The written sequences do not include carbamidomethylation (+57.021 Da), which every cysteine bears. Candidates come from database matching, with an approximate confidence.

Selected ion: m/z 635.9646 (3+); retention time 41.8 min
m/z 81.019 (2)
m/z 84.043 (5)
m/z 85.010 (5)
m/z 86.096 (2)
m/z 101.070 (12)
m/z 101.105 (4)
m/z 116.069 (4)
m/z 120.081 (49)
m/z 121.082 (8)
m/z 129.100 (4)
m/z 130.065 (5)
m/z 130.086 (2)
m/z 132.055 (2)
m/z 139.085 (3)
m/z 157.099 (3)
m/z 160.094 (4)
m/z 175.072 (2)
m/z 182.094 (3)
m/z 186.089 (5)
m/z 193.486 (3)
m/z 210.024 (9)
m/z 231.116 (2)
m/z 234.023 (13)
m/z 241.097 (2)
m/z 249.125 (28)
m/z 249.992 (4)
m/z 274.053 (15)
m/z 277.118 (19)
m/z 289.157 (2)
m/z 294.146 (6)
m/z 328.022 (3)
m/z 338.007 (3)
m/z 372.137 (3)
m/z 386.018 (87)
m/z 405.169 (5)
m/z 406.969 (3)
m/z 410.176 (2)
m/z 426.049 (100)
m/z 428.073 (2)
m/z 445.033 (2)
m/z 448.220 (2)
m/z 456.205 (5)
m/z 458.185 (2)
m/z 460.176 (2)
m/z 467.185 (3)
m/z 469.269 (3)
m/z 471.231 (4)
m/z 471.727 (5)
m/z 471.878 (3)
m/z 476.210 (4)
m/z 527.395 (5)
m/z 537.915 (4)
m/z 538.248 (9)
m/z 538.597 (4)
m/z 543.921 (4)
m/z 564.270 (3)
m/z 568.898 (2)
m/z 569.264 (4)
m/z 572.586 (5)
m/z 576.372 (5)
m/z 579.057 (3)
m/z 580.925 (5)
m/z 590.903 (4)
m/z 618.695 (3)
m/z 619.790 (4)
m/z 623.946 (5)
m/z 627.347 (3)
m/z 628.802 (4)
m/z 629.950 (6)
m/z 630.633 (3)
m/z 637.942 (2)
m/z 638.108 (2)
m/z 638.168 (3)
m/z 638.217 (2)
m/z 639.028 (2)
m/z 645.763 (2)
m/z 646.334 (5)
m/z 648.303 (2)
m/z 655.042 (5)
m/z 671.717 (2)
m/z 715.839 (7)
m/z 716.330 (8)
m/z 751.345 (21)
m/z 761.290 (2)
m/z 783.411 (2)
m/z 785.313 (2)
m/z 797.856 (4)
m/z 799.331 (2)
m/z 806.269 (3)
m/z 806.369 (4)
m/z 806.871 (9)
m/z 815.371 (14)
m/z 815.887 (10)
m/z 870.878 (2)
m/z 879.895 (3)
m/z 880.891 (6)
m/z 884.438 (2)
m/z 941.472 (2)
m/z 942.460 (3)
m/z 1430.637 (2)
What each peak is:
| m/z | ion |
|---|---|
| 646.334 | y5 |
| 783.411 | y6 +H |
| 884.438 | y7 +T |
| 941.472 | y8 +G |
| 471.231 | y8^2 |
| 564.270 | y9^2 +W |
| 628.802 | y10^2 +E |
| 1430.637 | y12 +SS |
| 715.839 | y12^2 |
| 751.345 | y13^2 +A |
| 815.371 | y14^2 +Q |
| 879.895 | y15^2 +E |
| 277.118 | b2 +FE |
| 405.169 | b3 +Q |
| 476.210 | b4 +A |
| 129.100 | y1-H2O |
| 130.086 | y1-NH3 |
| 130.065 | y2-NH3^2 |
| 619.790 | y10-H2O^2 |
| 806.369 | y14-H2O^2 |
| 806.871 | y14-NH3^2 |
| 870.878 | y15-H2O^2 |
| 761.290 | b7-H2O |
| 249.125 | a2 |
| 629.950 | precursor-H2O^3 |
| 460.176 | int(SEWG) |
| 84.043 | immonium E-H2O |
| 86.096 | immonium L/I |
| 101.070 | immonium Q |
| 101.105 | immonium K |
| 120.081 | immonium F |
First choice: FEQASSEWGTHEQLEK
How sure: 90%
Chemical formula: C83H120N22O30
Mass error: +9.4 ppm
Share of listed intensity explained: 34%
Protein match: Cytochrome Fbr (hcpG, I3R3Y9)
Residues: 97-112
Protein's organism: Haloferax mediterranei
Neutral mass: 1904.872 Da
Residues the ladder does not order: E12-K16

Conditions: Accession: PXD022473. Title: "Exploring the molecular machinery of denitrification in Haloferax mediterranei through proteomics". The sample under study is from Haloferax mediterranei ATCC 33500. The sample: strain: R-4 (ATCC 33500); material: membrane fraction (detergent micelles); genotype: wild type; treatment: anaerobic with 50 mM nitrate (denitrifying); time: 6 days anaerobic incubation; medium: 20% salt water with 0.5% yeast extract; extract: Triton X-100 solubilised membrane proteins; method: reversed-phase peptide LC, positive ESI QTOF, Auto MS/MS. Digestion was done with trypsin. These are CID spectra.